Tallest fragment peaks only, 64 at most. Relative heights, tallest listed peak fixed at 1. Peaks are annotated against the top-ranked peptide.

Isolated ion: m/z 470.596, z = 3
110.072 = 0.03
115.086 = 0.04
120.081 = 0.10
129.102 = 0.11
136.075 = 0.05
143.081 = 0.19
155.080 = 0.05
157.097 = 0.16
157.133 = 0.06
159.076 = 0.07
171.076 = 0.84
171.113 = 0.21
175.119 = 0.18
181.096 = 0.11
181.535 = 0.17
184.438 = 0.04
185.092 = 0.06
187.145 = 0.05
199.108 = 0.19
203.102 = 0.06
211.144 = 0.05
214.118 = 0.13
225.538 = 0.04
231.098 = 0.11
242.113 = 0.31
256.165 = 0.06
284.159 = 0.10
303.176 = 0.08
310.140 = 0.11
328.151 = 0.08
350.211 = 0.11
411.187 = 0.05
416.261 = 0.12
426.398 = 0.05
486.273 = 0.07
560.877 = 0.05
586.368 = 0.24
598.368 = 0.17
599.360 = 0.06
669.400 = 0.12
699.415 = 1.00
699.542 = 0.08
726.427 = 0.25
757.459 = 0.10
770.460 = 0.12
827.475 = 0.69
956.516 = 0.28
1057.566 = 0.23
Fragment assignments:
175.119  y1 +R
598.368  y5
669.400  y6 +A
726.427  y7 +G
827.475  y8 +T
956.516  y9 +E
1057.566  y10 +T
157.097  b2 +VG
256.165  b3 +V
129.102  a2
310.140  int PTE-H2O
328.151  int PTE
Proposed peptide: VGVPTETGALT(-18.01)LNR (85%)
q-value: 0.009
Protein match: 3-ketoacyl-CoA thiolase, mitochondrial (Acaa2, Q8BWT1)
Protein positions: 77-90
Taxon: Mus musculus
Residues the ladder does not order: V1-G2, L10-N13

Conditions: Source organism: Mus musculus. Experimental condition: material: liver extracellular matrix scaffold; genotype: wild type (Mfap2+/+ littermate); treatment: carbon tetrachloride (CCl4) injection; time: 8 weeks of CCl4; extract: decellularized insoluble matrix, in-solution digest. The sample was digested using trypsin. How were the spectra acquired? On LTQ Orbitrap Elite, using HCD.